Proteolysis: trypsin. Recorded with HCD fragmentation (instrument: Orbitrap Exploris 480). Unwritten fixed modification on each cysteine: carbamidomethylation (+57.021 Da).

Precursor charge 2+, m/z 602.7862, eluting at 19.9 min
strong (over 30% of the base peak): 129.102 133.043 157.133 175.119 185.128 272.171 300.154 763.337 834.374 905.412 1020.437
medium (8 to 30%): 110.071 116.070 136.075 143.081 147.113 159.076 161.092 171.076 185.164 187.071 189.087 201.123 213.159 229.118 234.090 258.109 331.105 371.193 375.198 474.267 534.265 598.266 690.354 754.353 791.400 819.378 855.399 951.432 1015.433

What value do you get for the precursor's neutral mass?
1203.558 Da [(m/z − 1.00728) × 2].

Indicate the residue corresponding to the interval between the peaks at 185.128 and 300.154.
The gap amounts to 115.026; the matching residue is aspartate (D) at residue mass 115.027.

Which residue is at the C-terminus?
R (arginine).

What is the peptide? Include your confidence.
ALDAACEVAER (0.99)

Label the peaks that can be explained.
133.043 -> immonium C(cam) | 143.081 -> internal AA | 157.133 -> a2 | 159.076 -> internal DA-CO | 175.119 -> y1 | 185.128 -> b2 | 187.071 -> internal DA | 201.123 -> internal LD-CO | 229.118 -> internal LD | 258.109 -> internal DAA | 300.154 -> b3 | 371.193 -> b4 | 375.198 -> y3 | 474.267 -> y4 | 763.337 -> y6 | 834.374 -> y7 | 905.412 -> y8 | 1020.437 -> y9

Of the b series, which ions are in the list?
b2, b3 and b4.

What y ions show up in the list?
y1, y3, y4, y6, y7, y8 and y9.

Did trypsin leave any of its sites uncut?
There are none.